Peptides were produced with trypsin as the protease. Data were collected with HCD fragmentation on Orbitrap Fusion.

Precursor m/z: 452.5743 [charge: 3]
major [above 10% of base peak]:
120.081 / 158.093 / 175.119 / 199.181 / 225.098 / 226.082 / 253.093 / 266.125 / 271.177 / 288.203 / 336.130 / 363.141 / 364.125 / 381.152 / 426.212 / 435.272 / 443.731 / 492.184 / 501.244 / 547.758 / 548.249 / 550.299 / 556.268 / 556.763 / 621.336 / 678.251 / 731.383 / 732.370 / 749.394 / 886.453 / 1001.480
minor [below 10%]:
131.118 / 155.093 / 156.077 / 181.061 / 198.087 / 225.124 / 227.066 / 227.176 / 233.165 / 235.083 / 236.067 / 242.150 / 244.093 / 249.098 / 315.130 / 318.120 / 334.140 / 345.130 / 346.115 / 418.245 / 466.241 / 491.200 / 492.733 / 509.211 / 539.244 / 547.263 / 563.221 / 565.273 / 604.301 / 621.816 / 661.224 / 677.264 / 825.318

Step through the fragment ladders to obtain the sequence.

The 3+ precursor ion, m/z 452.5743, has neutral mass 1354.701 Da.

y series from the C-terminal end, starting value H2O + H+ (19.018):
y1 175.119: +156.101 = R
y2 288.203: +113.084 = L/I
y3 435.272: +147.069 = F
y4 550.299: +115.027 = D
y5 621.336: +71.037 = A
y6 749.394: +128.058 = Q
y7 886.453: +137.059 = H
y8 1001.480: +115.027 = D
Intact peptide (MH+) less the final y ion: 354.23 = an unread stretch

These singly charged ions give only part of the sequence: (354.23 Da)DHQADFLR. Each L may be isoleucine.

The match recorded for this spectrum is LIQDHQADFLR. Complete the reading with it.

354.23: LIQ, 354.227 by calculation
Whole peptide: calculated 1354.699 Da, measured 1354.701.

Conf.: 99%
Peak labels: 120.08 F immonium; 158.09 y1-NH3+; 175.12 y1+; 199.18 a2+; 225.10 internal DH-CO; 227.18 b2+; 242.15 internal IQ; 244.09 internal QD; 253.09 internal DH; 266.13 internal HQ; 271.18 y2-NH3+; 288.20 y2+; 315.13 internal QAD; 334.14 internal ADF; 381.15 internal QDH; 418.25 y3-NH3+; 435.27 y3+; 443.73 y7++; 492.73 y8-NH3++; 501.24 y8++; 509.21 internal QDHQ; 550.30 y4+; 556.27 y9-H2O++; 556.76 y9-NH3++; 565.27 y9++; 621.34 y5+; 621.82 y10++; 731.38 y6-H2O+; 732.37 y6-NH3+; 749.39 y6+; 886.45 y7+; 1001.48 y8+